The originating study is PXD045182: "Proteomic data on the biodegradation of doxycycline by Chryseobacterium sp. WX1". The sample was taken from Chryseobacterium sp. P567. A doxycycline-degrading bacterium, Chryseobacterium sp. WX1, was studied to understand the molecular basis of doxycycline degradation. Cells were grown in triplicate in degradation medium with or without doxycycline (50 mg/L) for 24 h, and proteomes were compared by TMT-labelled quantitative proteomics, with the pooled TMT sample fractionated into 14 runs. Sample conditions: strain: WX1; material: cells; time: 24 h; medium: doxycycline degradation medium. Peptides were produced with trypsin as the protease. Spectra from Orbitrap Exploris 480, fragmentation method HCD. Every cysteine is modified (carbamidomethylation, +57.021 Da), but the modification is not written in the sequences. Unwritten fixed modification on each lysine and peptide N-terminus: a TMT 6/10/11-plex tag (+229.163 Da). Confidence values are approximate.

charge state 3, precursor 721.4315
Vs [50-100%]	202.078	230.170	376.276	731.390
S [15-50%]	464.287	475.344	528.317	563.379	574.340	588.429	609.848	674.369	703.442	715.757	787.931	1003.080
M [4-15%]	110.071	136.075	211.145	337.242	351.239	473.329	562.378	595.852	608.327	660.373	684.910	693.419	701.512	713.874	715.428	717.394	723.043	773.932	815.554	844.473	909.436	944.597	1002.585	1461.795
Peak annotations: 376.276: y1, 731.390: b8++, 230.170: cleaved tag, 475.344: y2, 674.369: b7++, 588.429: y3, 715.757: precursor-NH3+++, 787.931: b9++, 528.317: b5++, 464.287: b4++, 609.848: b6++, 815.554: y5, 136.075: imm(Y), 351.239: b2++, 944.597: y6, 715.428: precursor-H2O+++, 701.512: y4, 844.473: b10++
Match: NKPEQYENIIVK
Assignment confidence: firm, 99%
Other contenders: none found
Formula: C90[13C]12H167N20[15N]3O27; Theoretical neutral mass: 2161.2715 Da; Precursor neutral mass: 2161.273 Da; Residues whose order the peaks leave open: N1-K2, P3-E4